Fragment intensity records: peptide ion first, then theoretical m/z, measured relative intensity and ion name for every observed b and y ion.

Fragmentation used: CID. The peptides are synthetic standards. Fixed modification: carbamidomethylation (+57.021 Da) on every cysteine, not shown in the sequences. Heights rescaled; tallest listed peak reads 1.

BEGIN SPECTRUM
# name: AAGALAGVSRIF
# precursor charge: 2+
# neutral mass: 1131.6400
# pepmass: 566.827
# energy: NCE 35
166.086   0.02 <y1>
279.170   0.13 <y2>
339.700   0.03 <y6(2+)>
384.224   0.10 <b5>
427.746   0.59 <b10(2+)>
435.271   0.13 <y3>
455.261   0.16 <b6>
484.288   1.00 <b11(2+)>
495.790   0.04 <y10(2+)>
512.283   0.04 <b7>
522.303   0.38 <y4>
531.309   0.02 <y11(2+)>
611.351   0.12 <b8>
621.372   0.06 <y5>
678.393   0.30 <y6>
698.383   0.09 <b9>
749.430   0.22 <y7>
854.484   0.50 <b10>
862.515   0.01 <y8>
967.568   0.21 <b11>
END SPECTRUM

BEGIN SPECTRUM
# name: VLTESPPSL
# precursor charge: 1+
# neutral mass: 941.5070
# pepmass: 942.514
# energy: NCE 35
316.187   0.06 <y3>
413.239   1.00 <y4>
500.271   0.17 <y5>
627.335   0.06 <b6>
629.314   0.01 <y6>
724.388   0.01 <b7>
730.362   0.06 <y7>
811.420   0.09 <b8>
END SPECTRUM

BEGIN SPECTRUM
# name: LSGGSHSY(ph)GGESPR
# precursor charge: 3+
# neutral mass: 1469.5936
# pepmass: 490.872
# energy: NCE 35
201.123   0.06 <b2>
359.204   0.02 <y3>
435.163   0.02 <b8(2+)>
466.679   0.02 <y8(2+)>
556.706   0.01 <b11(2+)>
578.725   0.01 <y10(2+)>
602.289   0.02 <y6>
607.235   0.04 <y11(2+)>
635.746   1.00 <y12(2+)>
679.262   0.39 <y13(2+)>
END SPECTRUM

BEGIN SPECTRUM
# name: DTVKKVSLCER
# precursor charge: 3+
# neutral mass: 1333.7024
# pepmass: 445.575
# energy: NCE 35
175.119   0.08 <y1>
217.082   0.12 <b2>
232.600   0.03 <y3(2+)>
289.142   0.05 <y4(2+)>
304.162   0.12 <y2>
332.658   0.05 <y5(2+)>
336.208   0.05 <b6(2+)>
382.192   0.07 <y6(2+)>
436.266   0.05 <b8(2+)>
446.239   0.03 <y7(2+)>
464.192   0.67 <y3>
510.287   1.00 <y8(2+)>
516.281   0.02 <b9(2+)>
559.821   0.60 <y9(2+)>
572.340   0.12 <b5>
577.276   0.30 <y4>
580.803   0.07 <b10(2+)>
610.345   0.03 <y10(2+)>
664.308   0.42 <y5>
671.409   0.05 <b6>
763.377   0.15 <y6>
891.472   0.08 <y7>
END SPECTRUM

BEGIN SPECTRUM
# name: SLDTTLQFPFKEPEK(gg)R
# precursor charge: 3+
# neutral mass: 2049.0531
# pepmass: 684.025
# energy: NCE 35
201.123   0.04 <b2>
316.150   0.05 <b3>
322.180   0.03 <y4(2+)>
417.257   0.08 <y2>
450.749   0.03 <y6(2+)>
518.246   0.04 <b5>
524.283   0.01 <y7(2+)>
546.299   0.01 <y3>
572.809   0.16 <y8(2+)>
631.330   0.48 <b6>
639.840   0.02 <b11(2+)>
643.352   0.10 <y4>
646.343   0.31 <y9(2+)>
704.361   0.03 <b12(2+)>
710.373   0.18 <y10(2+)>
759.388   0.04 <b7>
766.915   0.56 <y11(2+)>
772.395   0.03 <y5>
817.438   0.44 <y12(2+)>
867.962   0.30 <y13(2+)>
906.457   0.02 <b8>
925.476   1.00 <y14(2+)>
938.478   0.01 <b15(2+)>
END SPECTRUM

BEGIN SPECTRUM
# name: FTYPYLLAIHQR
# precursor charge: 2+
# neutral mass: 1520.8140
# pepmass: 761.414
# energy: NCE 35
303.178   0.07 <y2>
440.236   0.27 <y3>
507.298   0.03 <y8(2+)>
509.239   0.02 <b4>
553.320   0.20 <y4>
555.825   1.00 <y9(2+)>
624.358   0.40 <y5>
637.356   0.71 <y10(2+)>
672.303   0.03 <b5>
687.880   0.05 <y11(2+)>
737.442   0.37 <y6>
785.387   0.03 <b6>
850.526   0.14 <y7>
898.471   0.04 <b7>
969.508   0.04 <b8>
1013.589   0.11 <y8>
1082.592   0.03 <b9>
1110.642   0.71 <y9>
1219.651   0.10 <b10>
1273.705   0.05 <y10>
1347.710   0.04 <b11>
END SPECTRUM

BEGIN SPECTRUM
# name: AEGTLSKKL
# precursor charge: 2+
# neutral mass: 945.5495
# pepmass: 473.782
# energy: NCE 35
201.087   0.32 <b2>
258.108   0.08 <b3>
260.197   0.17 <y2>
294.708   0.03 <y5(2+)>
344.187   0.08 <b7(2+)>
345.231   0.02 <y6(2+)>
359.156   0.11 <b4>
373.742   1.00 <y7(2+)>
388.292   0.06 <y3>
408.235   0.19 <b8(2+)>
438.263   0.17 <y8(2+)>
559.272   0.02 <b6>
588.408   0.23 <y5>
687.367   0.09 <b7>
689.456   0.08 <y6>
746.477   0.67 <y7>
815.462   0.12 <b8>
END SPECTRUM

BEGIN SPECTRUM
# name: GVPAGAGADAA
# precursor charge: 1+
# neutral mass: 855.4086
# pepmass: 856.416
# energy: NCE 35
453.246   0.03 <b6>
510.267   0.01 <b7>
532.236   0.04 <y7>
581.304   0.06 <b8>
696.331   0.07 <b9>
700.326   1.00 <y9>
767.368   0.24 <b10>
END SPECTRUM

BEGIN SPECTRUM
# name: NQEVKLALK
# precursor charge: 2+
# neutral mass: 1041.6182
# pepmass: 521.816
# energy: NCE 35
243.109   0.34 <b2>
260.197   0.12 <y2>
331.234   0.16 <y3>
372.151   0.26 <b3>
392.222   0.05 <b7(2+)>
400.766   0.02 <y7(2+)>
444.318   0.24 <y4>
448.764   0.07 <b8(2+)>
464.795   0.19 <y8(2+)>
471.220   0.17 <b4>
572.413   0.29 <y5>
671.481   0.45 <y6>
712.399   0.09 <b6>
783.436   0.22 <b7>
800.524   1.00 <y7>
896.520   0.34 <b8>
END SPECTRUM